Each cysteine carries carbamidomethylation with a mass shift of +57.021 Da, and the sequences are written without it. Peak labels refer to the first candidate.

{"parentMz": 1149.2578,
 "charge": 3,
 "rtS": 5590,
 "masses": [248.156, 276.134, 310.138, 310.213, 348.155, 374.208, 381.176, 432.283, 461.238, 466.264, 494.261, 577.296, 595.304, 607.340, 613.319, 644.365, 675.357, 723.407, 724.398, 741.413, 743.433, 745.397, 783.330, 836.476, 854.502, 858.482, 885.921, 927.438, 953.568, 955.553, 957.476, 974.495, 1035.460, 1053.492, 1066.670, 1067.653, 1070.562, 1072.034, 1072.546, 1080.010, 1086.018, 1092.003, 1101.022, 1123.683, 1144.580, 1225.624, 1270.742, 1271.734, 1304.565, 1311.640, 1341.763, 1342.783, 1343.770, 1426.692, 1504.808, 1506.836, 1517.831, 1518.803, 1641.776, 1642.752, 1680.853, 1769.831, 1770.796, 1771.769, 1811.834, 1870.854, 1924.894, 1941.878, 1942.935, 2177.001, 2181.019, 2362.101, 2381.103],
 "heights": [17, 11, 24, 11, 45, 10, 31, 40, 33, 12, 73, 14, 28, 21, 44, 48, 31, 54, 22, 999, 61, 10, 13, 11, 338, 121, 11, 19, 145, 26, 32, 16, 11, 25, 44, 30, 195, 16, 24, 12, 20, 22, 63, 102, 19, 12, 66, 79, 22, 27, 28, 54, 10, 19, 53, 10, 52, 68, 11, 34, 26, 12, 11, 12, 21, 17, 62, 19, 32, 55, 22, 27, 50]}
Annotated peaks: 248.156 -> y2, 276.134 -> int AFG, 310.138 -> int PDP, 310.213 -> b3-H2O, 381.176 -> int PPDA, 432.283 -> y4, 494.261 -> int PPDAL, 644.365 -> y6, 723.407 -> y7-H2O, 724.398 -> y7-NH3, 741.413 -> y7, 836.476 -> y8-H2O, 854.502 -> y8, 858.482 -> b7, 927.438 -> b18-NH3^2, 953.568 -> y9, 955.553 -> b8, 1066.670 -> y10, 1070.562 -> b9, 1080.010 -> b21-NH3^2, 1123.683 -> y11, 1270.742 -> y12, 1341.763 -> y13, 1641.776 -> b15, 1769.831 -> b17, 1924.894 -> b19-NH3, 2362.101 -> b23-H2O
Possible sequences:
  ITLSTWRPDPGSNSEGATAYAFGLVLPPDALTK: 90%
Mods: none
Molecular formula: C156H241N39O49
Monoisotopic mass: 3444.7565 Da
Intensity explained: 66%
Cleavages seen: 15 of 32
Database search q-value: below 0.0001
Protein's organism: Sordaria macrospora
Neutral mass: 3444.752 Da
Order not shown by the fragments: I1-R7, P10-E15, G16-A17, T18-Y20, P28-D29, A30-L31, T32-K33

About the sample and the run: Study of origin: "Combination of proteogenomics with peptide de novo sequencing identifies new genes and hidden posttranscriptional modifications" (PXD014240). Derived from Sordaria macrospora. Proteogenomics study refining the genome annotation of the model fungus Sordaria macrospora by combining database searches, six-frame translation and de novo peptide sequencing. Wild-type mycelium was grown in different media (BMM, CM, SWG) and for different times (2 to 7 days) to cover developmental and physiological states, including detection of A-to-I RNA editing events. The sample: strain: R19027 (wild type); genotype: wild type; genome: PRJNA391581; material: mycelium; time: 7 days; medium: BMM liquid medium; method: trypsin digestion, pH 8. The proteins underwent trypsin digestion.